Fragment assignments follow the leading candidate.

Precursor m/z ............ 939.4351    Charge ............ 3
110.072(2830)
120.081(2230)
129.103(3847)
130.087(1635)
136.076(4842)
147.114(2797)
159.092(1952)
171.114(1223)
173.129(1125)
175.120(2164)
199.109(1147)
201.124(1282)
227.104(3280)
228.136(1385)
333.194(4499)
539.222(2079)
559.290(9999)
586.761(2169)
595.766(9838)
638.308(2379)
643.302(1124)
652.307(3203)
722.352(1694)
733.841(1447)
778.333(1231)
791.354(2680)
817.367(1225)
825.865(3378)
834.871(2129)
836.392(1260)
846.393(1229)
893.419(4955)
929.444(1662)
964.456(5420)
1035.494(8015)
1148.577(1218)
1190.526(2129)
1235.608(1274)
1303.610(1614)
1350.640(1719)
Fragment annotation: 110.072 Imm-H, 129.103 y_1-H2O, 130.087 y_1-NH3, 136.076 Imm-Y, 147.114 y_1, 159.092 Imm-W, 171.114 b_2, 173.129 SI-CO internal, 199.109 PE-CO internal, 201.124 SI internal, 227.104 PE internal, 228.136 b_3, 333.194 y_2, 559.290 y_4, 586.761 b_12-H2O 2+, 595.766 b_12 2+, 643.302 b_13-H2O 2+, 652.307 b_13 2+, 722.352 y_5, 733.841 b_14 2+, 791.354 b_15 2+, 825.865 b_16-H2O 2+, 834.871 b_16 2+, 836.392 y_6, 846.393 b_9, 893.419 y_7, 964.456 y_8, 1035.494 y_9, 1148.577 y_10, 1190.526 b_12, 1235.608 y_11, 1303.610 b_13, 1350.640 y_12
Best match: IGGAN[+0.9840]HSHATQDLYDSIAAGNYPEWK, 0.90
Precursor mass error: -0.1 ppm; Explained intensity: 88%; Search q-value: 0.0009; Neutral mass: 2815.283 Da; Order taken from the database: I1-G2, A4-A9, T10-D12, P23-E24

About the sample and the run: The protein sample was treated with trypsin for digestion. The technique used to fragment the peptides was HCD.